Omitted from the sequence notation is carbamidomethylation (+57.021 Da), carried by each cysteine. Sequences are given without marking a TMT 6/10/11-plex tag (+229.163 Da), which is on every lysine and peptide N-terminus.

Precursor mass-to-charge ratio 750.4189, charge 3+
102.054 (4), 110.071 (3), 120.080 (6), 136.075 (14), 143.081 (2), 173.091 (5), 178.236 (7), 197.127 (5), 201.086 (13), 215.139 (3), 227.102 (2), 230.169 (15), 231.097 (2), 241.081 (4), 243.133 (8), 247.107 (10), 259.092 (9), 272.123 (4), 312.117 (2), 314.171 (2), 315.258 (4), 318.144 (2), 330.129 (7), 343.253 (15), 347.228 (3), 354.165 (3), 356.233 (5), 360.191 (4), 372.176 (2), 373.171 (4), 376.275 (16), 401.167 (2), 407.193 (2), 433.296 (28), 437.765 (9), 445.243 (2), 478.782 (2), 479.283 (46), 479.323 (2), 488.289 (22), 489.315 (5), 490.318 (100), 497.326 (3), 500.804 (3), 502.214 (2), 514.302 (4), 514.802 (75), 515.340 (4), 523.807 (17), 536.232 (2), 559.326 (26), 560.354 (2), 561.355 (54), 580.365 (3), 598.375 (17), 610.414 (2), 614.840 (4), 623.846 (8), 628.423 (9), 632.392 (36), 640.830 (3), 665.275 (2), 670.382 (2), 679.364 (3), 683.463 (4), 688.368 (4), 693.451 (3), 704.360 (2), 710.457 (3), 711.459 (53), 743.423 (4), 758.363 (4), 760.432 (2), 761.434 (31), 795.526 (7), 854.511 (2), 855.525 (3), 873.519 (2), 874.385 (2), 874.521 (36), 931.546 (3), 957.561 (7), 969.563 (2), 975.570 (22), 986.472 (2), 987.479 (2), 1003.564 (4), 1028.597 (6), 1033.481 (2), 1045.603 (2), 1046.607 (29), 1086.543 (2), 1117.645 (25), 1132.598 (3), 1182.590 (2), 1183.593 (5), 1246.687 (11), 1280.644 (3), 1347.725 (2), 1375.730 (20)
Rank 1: LPGTIYTAAEEIEAAGGK
Confidence in the match: confident, 99%
Precursor error: -0.3 ppm | Bond coverage: 16 of 17 | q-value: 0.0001 | Source protein: Hydroxysteroid dehydrogenase-like protein 2 (HSDL2, A0ABI7WWQ2) | Location: 52-69 | Order not fixed by the main ion series: P2-G3
Peak identities: 102.054 is immonium E; 136.075 is immonium Y; 143.081 is int. AA; 173.091 is int. TA; 197.127 is int. TI-18; 201.086 is int. AE; 215.139 is int. TI; 230.169 is cleaved tag; 231.097 is int. EE-28; 241.081 is int. EE-18; 243.133 is int. EI; 259.092 is int. EE; 272.123 is int. AAE; 312.117 is int. AEE-18; 314.171 is int. IEA; 315.258 is a(1); 330.129 is int. AEE; 343.253 is b(1); 354.165 is int. EEI-18; 372.176 is int. EEI; 373.171 is int. TAAE; 376.275 is y(1); 401.167 is int. AAEE; 407.193 is int. YTAA; 433.296 is y(2); 437.765 is y(7)^2+; 490.318 is y(3); 497.326 is b(3); 561.355 is y(4); 580.365 is b(4)-18; 598.375 is b(4); 632.392 is y(5); 679.364 is y(12)-18^2+; 683.463 is a(5); 688.368 is y(12)^2+; 693.451 is b(5)-18; 711.459 is b(5); 743.423 is y(6)-18; 761.434 is y(6); 874.521 is b(6); 957.561 is b(7)-18; 975.570 is b(7); 1003.564 is y(8); 1028.597 is b(8)-18; 1046.607 is b(8); 1117.645 is b(9); 1132.598 is y(9); 1246.687 is b(10); 1347.725 is a(11); 1375.730 is b(11)

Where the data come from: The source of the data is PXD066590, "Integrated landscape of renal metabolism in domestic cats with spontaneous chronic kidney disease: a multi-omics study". Organism of origin: Felis catus. Sample details: material: kidney medulla. Protease for the digest: trypsin. Instrument used: Orbitrap Fusion Lumos.